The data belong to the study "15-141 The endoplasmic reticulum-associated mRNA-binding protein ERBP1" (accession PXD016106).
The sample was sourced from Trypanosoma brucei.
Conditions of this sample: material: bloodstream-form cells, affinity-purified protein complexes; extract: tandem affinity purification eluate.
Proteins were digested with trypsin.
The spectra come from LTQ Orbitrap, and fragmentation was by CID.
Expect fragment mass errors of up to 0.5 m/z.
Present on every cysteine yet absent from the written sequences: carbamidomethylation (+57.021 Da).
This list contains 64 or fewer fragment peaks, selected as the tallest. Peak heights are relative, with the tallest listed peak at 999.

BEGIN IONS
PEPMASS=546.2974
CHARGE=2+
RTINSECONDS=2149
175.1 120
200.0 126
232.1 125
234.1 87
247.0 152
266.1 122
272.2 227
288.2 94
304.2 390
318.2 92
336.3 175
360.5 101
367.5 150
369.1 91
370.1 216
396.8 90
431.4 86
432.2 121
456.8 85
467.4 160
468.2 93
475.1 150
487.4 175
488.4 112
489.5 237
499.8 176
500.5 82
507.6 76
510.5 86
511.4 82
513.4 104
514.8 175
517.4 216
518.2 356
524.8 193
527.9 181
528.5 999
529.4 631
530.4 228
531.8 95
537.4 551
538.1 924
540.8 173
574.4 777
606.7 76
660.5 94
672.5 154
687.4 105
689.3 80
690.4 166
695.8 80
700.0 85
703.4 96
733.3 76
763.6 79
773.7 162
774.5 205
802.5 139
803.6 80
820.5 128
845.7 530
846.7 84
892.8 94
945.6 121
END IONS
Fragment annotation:
y1	175.1
y2	272.2
y4	487.4
y5	574.4
y6	687.4
y7	774.5
y8	845.7
b3	318.2
b5	518.2
b8	820.5
b8-H2O	802.5
parent-H2O²⁺	537.4
b8-H2O 13C	803.6
y8 13C	846.7
Best match: VFASISTNPR
Estimated confidence: 99%
Modifications: none; Chemical formula: C48H78N14O15; Precursor mass error: +2.9 ppm; Residues the ladder does not order: V1-F2, T7-N8